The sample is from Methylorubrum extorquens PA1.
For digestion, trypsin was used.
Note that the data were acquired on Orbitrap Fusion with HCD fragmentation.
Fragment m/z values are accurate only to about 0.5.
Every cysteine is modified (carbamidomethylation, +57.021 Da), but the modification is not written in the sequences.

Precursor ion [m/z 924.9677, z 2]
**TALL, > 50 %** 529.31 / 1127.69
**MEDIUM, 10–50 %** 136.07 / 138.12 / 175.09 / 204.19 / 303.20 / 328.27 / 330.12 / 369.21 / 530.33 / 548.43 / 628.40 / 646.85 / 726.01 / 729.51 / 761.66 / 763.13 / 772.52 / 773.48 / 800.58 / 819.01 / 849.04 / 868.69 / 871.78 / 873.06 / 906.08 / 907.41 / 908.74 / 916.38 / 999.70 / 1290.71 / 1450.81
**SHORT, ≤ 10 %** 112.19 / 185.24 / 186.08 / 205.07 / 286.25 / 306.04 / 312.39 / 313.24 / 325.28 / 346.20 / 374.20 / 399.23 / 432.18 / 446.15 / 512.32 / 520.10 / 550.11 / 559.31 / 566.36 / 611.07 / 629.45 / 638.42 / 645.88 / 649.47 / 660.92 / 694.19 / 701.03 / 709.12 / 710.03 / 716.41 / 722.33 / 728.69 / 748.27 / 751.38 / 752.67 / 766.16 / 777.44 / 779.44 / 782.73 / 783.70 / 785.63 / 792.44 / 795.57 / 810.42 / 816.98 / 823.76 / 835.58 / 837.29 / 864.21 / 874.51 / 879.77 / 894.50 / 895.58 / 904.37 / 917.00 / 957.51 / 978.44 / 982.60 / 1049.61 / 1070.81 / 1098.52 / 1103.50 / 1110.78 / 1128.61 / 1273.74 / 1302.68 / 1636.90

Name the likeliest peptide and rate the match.
IVDACYGAQAATVPEKR [99%]

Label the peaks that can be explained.
529.31 [y(4)]; 1127.69 [y(11)]; 761.66 [y(14)++]; 871.78 [y(8)]; 303.20 [y(2)]; 819.01 [y(15)++]; 1290.71 [y(12)]; 628.40 [y(5)]; 530.33 [y(4) isotope]; 999.70 [y(9)]; 800.58 [y(7)]; 868.69 [y(16)++]; 136.07 [Imm-Y]; 726.01 [y(13)++]; 328.27 [b(3)]; 729.51 [y(6)]; 175.09 [y(1)]; 1450.81 [y(13)]; 982.60 [y(9)-NH3]; 751.38 [a(7)]; 1128.61 [y(11) isotope]; 978.44 [b(9)]; 185.24 [a(2)]; 512.32 [y(4)-NH3]; 1049.61 [b(10)]; 1110.78 [y(11)-NH3]; 629.45 [y(5) isotope]; 286.25 [y(2)-NH3]; 399.23 [b(4)]; 779.44 [b(7)]; 1302.68 [b(13)-H2O]; 1636.90 [y(15)]; 432.18 [y(3)]; 1070.81 [y(10)]; 645.88 [y(12)++]; 722.33 [b(6)]; 1103.50 [b(11)-NH3]; 1273.74 [y(12)-NH3]; 559.31 [b(5)]

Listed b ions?
b3, b4, b5, b6, b7, b9 and b10.

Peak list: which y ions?
y1, y2, y3, y4, y5, y6, y7, y8, y9, y10, y11, y12, y13, y14, y15 and y16.

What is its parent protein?
Alpha-1,4 glucan phosphorylase (KEC54_11605, A0AAX3WPY8), residues 82 to 98 (not unique: other genes encoding it, 2).

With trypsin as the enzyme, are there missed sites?
The number of missed sites is 1: after K16.